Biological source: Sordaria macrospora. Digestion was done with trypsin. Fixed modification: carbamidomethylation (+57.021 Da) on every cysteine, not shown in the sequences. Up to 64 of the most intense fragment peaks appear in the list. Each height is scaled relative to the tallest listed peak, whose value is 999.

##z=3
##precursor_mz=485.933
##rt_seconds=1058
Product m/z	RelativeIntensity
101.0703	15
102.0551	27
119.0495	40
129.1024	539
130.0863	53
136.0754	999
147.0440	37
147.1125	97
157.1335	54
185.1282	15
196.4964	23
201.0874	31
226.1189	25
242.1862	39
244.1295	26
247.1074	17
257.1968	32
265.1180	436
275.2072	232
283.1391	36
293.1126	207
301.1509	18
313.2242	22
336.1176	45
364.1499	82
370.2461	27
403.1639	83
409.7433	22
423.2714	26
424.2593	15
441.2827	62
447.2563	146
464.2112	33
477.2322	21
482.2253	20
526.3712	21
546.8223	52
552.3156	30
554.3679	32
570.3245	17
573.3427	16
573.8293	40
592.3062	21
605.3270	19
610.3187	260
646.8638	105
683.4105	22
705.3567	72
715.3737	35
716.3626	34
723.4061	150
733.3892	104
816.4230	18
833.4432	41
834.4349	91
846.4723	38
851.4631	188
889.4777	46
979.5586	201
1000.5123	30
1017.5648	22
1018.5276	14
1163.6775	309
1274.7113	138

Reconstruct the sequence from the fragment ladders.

The precursor ion (m/z 485.933, charge 3+) has a neutral mass of 1454.777 Da.

The y series goes from the C-terminus, and its starting value is water plus a proton (19.018):
y1 147.1125: +128.0947 = K
y2 275.2072: +128.0947 = K
y4 447.2563: +172.0491 = maybe D + G; order not shown
y5 610.3187: +163.0624 = Y
y6 723.4061: +113.0874 = L/I
y7 851.4631: +128.0570 = Q
y8 979.5586: +128.0955 = K
y10 1163.6775: +184.1189 = maybe A + L/I; order not shown
Interval from the last y ion to the full peptide (MH+): 292.11 = maybe E + Y; order not shown

b ions in order from the N-terminus, measured from a proton (1.007):
b2 293.1126: +292.1053 = maybe E + Y; order not shown
b3 364.1499: +71.0373 = A
b4 477.2322: +113.0823 = L/I
b5 605.3270: +128.0948 = K
b6 733.3892: +128.0622 = Q
b7 846.4723: +113.0831 = L/I

What the steps support is <gap 292.1053>ALKQLY<gap 172.0491>KK; they leave the rest open. Any L could be I.

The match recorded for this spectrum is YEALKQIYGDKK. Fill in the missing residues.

Gap 292.1053 -> YE (292.106)
Gap 172.0491 -> GD (172.048)
The peptide's calculated mass is 1454.777 Da.

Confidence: 99%
Assignments:
- 101.0703: immonium Q
- 102.0551: immonium E
- 129.1024: y1-H2O
- 130.0863: y1-NH3
- 136.0754: immonium Y
- 147.1125: y1
- 157.1335: internal AL-CO
- 185.1282: internal AL
- 201.0874: internal EA
- 242.1862: internal LK
- 244.1295: internal DK
- 257.1968: y2-H2O
- 265.1180: a2
- 275.2072: y2
- 293.1126: b2
- 301.1509: internal GDK
- 313.2242: internal ALK
- 336.1176: internal YGD
- 364.1499: b3
- 370.2461: internal LKQ
- 441.2827: internal ALKQ
- 447.2563: y4
- 464.2112: internal YGDK
- 477.2322: b4
- 546.8223: y9^2
- 573.3427: y10-H2O^2
- 573.8293: y10-NH3^2
- 592.3062: y5-H2O
- 605.3270: b5
- 610.3187: y5
- 646.8638: y11^2
- 715.3737: b6-H2O
- 716.3626: b6-NH3
- 723.4061: y6
- 733.3892: b6
- 833.4432: y7-H2O
- 834.4349: y7-NH3
- 846.4723: b7
- 851.4631: y7
- 979.5586: y8
- 1163.6775: y10
- 1274.7113: y11-H2O